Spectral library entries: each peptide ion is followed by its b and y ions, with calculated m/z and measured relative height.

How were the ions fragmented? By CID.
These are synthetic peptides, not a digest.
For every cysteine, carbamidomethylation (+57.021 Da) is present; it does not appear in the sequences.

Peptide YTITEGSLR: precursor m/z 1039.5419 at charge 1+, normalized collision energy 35
375.235	2	y3
432.257	100	y4
479.250	3	b4
561.299	8	y5
608.293	3	b5
662.347	10	y6
665.314	3	b6
752.346	5	b7
775.431	14	y7
865.430	7	b8
876.479	11	y8

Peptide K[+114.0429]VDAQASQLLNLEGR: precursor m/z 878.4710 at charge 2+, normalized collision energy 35
342.214	16	b2
361.183	25	y3
457.241	24	b3
471.736	3	b8^2
474.267	31	y4
515.288	2	y9^2
528.278	18	b4
550.807	2	y10^2
584.820	10	b10^2
588.310	100	y5
614.836	3	y11^2
641.841	5	b11^2
650.354	2	y12^2
656.336	35	b5
698.383	3	b12^2
701.394	68	y6
707.868	4	y13^2
727.373	43	b6
757.402	2	y14^2
762.904	2	b13^2
814.405	81	b7
942.537	54	y8
1029.569	96	y9
1055.548	40	b9
1100.606	94	y10
1168.632	62	b10
1228.664	45	y11
1282.675	25	b11
1299.702	59	y12
1395.759	26	b12
1414.729	91	y13
1513.797	4	y14
1524.802	30	b13
1581.823	5	b14

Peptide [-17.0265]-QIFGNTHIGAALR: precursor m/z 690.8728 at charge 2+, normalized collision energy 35
288.203	7	y2
359.240	13	y3
369.224	5	y7^2
372.192	4	b3
419.748	4	y8^2
429.213	3	b4
430.277	10	y4
476.770	4	y9^2
487.299	100	y5
505.281	17	y10^2
543.256	1	b5
578.815	45	y11^2
600.383	46	y6
644.304	18	b6
737.442	44	y7
781.363	38	b7
838.489	24	y8
894.447	42	b8
951.468	7	b9
952.532	7	y9
1009.554	7	y10
1022.505	12	b10
1093.542	10	b11
1206.627	9	b12

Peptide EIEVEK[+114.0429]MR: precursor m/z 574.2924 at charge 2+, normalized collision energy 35
175.119	15	y1
243.134	14	b2
306.159	35	y2
339.174	12	y4^2
372.177	44	b3
388.708	36	y5^2
421.716	2	b6^2
453.229	51	y6^2
471.245	19	b4
487.237	18	b7^2
509.771	21	y7^2
548.297	73	y3
600.288	8	b5
677.340	94	y4
776.408	100	y5
842.425	11	b6
905.451	67	y6
973.466	10	b7
1018.535	2	y7